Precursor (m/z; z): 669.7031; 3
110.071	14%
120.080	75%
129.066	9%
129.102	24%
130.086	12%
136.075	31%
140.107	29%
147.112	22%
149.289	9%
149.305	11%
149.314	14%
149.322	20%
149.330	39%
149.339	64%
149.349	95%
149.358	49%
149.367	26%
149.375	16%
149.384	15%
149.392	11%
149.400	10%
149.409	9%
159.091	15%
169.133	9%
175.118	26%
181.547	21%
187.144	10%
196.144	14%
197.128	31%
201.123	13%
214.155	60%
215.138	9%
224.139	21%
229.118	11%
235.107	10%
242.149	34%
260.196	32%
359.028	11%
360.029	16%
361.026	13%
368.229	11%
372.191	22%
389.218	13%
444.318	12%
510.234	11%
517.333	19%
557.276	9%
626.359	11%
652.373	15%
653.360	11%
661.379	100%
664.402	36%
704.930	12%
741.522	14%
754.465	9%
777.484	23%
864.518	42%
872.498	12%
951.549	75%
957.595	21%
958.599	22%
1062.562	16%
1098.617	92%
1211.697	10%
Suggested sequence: QKDYETATLSEIK[+56.0262]ALLK
Certainty: low, 40%
Alternatives: something unlisted (low, 60%)
Interpreted peaks:
120.08,b2-18^2
260.20,y2
136.08,imm Y
129.10,y1-18
147.11,y1
372.19,b3
958.60,y8 isotope
957.60,y8
741.52,y6
130.09,y1-17
444.32,y4
187.14,y3^2

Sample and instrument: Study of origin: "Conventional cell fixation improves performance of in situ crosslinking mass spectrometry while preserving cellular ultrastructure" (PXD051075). Species in the dataset: Escherichia coli and Homo sapiens. Recorded for this sample: strain: A549; material: cells; treatment: no fixation; dose: 1 mM labeling reagent; time: 30 min labeling; medium: Ham's F-12K with 10% FBS. The enzyme used for digestion was trypsin. Mass spectrometer: Orbitrap Eclipse. Fragmentation method: HCD.